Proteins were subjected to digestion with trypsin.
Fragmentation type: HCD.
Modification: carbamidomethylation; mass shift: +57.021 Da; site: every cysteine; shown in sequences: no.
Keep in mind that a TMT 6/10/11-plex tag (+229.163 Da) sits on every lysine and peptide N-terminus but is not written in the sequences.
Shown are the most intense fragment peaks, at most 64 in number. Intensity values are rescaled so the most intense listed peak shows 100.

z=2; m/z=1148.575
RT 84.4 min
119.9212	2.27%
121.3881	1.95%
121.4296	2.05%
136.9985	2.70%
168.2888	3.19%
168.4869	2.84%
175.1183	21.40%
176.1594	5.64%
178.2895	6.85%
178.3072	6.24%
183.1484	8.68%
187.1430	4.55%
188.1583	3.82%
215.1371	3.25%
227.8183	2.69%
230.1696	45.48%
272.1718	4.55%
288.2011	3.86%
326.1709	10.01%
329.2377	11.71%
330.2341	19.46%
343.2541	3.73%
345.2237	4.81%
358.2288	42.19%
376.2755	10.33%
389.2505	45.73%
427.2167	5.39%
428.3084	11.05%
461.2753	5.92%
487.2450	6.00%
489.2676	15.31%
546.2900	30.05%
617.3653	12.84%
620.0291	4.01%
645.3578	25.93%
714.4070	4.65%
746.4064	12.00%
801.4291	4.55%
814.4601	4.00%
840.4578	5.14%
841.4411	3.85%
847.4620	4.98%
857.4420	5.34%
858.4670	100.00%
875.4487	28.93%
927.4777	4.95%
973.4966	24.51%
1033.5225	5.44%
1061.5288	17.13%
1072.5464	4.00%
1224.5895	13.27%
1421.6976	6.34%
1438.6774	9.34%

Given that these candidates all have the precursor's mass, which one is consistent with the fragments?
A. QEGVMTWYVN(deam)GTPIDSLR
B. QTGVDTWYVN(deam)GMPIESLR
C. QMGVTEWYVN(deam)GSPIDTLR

C, peptide QMGVTEWYVN(deam)GSPIDTLR. Matched b and y ions: 12 for A, 5 for B and 18 for C.

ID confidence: 99%
Fragment ions:
175.12: y1
187.14: internal TL-CO
215.14: internal TL
230.17: cleaved tag
288.20: y2
326.17: internal PID
330.23: a1
358.23: b1
389.25: y3
427.22: internal PIDT
461.28: a2
487.25: y9 2+
489.27: b2
546.29: b3
617.37: y5
645.36: b4
714.41: y6
746.41: b5
840.46: y8-H2O
841.44: y8-NH3
857.44: b6-H2O
858.47: y8
875.45: b6
973.50: y9
1061.53: b7
1224.59: b8
1421.70: y12
1438.68: b10